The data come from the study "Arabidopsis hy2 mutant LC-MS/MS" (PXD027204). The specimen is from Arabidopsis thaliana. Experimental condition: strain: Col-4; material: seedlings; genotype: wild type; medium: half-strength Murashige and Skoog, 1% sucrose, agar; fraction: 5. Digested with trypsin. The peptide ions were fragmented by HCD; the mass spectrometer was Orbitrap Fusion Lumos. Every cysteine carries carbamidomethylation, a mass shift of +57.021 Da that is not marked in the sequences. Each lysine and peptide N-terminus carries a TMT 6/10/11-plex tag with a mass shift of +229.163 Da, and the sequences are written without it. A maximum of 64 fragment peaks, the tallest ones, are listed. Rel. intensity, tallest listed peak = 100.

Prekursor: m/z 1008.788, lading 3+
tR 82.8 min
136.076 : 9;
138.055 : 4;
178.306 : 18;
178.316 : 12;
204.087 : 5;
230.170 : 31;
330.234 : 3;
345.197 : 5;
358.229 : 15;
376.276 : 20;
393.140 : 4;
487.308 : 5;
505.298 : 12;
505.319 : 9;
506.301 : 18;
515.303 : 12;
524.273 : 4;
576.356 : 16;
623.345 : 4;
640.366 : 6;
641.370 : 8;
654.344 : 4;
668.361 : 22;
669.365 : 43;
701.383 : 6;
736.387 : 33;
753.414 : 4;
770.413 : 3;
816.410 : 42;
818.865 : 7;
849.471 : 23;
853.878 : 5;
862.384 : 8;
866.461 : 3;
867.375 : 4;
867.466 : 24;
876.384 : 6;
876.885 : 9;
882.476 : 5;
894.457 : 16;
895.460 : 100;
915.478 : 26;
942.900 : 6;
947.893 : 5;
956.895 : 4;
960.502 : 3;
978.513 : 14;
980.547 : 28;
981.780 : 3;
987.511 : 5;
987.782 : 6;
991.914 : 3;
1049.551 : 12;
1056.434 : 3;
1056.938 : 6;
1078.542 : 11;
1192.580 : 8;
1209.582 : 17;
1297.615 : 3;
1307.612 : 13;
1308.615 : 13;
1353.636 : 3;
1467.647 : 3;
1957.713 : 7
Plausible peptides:
- DGLWDVYNDCGM(ox)GSCAELCAEK (fairly confident, 90%)
Elemental formula: C120[13C]8H196N30[15N]2O44S4 | Monoisotopic mass: 3023.3175 Da | Precursor neutral mass: 3023.342 Da | Order taken from the database: G2-L3, G11-M12, G13-S14
Fragment annotation: 136.076 immonium Y, 230.170 whole tag, 345.197 b1, 376.276 y1, 393.140 internal-YND, 487.308 a3, 505.319 y2, 515.303 b3, 576.356 y3, 701.383 b4, 736.387 y4, 816.410 b5, 849.471 y5, 915.478 b6, 960.502 y6-H2O, 978.513 y6, 1049.551 y7, 1078.542 b7, 1192.580 b8, 1209.582 y8, 1307.612 b9, 1308.615 b9 isotope, 1353.636 y10, 1467.647 b10